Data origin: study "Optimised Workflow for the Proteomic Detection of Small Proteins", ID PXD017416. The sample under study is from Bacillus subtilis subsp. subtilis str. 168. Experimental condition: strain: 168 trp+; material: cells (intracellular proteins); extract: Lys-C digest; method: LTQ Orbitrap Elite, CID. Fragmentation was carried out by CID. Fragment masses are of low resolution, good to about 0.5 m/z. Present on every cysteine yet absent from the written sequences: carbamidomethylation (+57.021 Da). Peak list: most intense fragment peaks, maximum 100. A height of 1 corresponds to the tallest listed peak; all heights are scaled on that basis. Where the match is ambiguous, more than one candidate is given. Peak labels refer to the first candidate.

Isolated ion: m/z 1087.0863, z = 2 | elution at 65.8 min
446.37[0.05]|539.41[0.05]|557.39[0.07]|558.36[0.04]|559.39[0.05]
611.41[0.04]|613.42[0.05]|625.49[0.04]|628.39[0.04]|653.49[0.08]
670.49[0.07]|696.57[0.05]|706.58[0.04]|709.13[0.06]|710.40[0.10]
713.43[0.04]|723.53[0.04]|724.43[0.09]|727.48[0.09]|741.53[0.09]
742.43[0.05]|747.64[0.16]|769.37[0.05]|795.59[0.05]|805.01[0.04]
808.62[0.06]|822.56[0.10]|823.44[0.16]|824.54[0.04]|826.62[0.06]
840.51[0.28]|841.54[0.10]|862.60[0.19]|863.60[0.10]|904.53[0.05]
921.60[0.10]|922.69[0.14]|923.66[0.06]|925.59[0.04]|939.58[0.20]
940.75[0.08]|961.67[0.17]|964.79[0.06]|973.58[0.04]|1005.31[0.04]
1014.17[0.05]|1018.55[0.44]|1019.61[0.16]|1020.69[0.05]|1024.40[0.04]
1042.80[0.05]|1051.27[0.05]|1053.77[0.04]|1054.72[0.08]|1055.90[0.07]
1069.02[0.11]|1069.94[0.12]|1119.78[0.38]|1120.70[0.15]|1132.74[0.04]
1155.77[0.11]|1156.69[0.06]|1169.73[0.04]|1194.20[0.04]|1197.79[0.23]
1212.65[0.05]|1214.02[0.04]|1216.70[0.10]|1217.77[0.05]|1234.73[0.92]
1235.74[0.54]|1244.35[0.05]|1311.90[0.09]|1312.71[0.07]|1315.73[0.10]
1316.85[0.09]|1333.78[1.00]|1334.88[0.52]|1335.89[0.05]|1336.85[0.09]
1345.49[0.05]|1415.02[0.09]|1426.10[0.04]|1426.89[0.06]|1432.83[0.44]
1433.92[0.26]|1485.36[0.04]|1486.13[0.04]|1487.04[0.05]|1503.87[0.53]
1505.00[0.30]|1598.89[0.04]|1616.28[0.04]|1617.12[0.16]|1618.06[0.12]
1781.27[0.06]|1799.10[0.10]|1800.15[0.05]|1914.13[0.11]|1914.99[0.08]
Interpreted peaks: 446.37 y4, 539.41 b5-H2O, 557.39 b5, 559.39 y5, 653.49 b6-NH3, 670.49 b6, 723.53 b7-H2O, 724.43 b7-NH3, 741.53 b7, 742.43 b7 13C, 747.64 y7, 822.56 b8-H2O, 823.44 b8-NH3, 824.54 b8-NH3 13C, 840.51 b8, 841.54 b8 13C, 862.60 y8, 863.60 y8 13C, 921.60 b9-H2O, 922.69 b9-NH3, 923.66 b9-NH3 13C, 939.58 b9, 940.75 b9 13C, 961.67 y9, 1018.55 y10, 1019.61 y10 13C, 1054.72 b10, 1055.90 b10 13C, 1119.78 y11, 1120.70 y11 13C, 1155.77 b11, 1156.69 b11 13C, 1212.65 b12, 1216.70 y12-H2O, 1234.73 y12, 1235.74 y12 13C, 1311.90 b13, 1312.71 b13 13C, 1315.73 y13-H2O, 1316.85 y13-H2O 13C, 1333.78 y13, 1334.88 y13 13C, 1426.89 b14, 1432.83 y14, 1433.92 y14 13C, 1503.87 y15, 1505.00 y15 13C, 1598.89 y16-H2O, 1617.12 y16, 1618.06 y16 13C, 1799.10 b18, 1800.15 b18 13C, 1914.13 b19, 1914.99 b19 13C
Best hit: LNDTLIAVVDTGVDSTLADLK (near certain, 99%)
Chemical formula: C94H161N23O35
Calculated mass: 2172.1525 Da
Precursor mass error: +2.5 ppm
Backbone bonds with an ion: 14 of 20
Source protein: Cell wall-associated protease (wprA, P54423)
Protein's organism: Bacillus subtilis
Neutral mass: 2172.158 Da
Order not shown by the fragments: L1-L5, S15-T16, L20-K21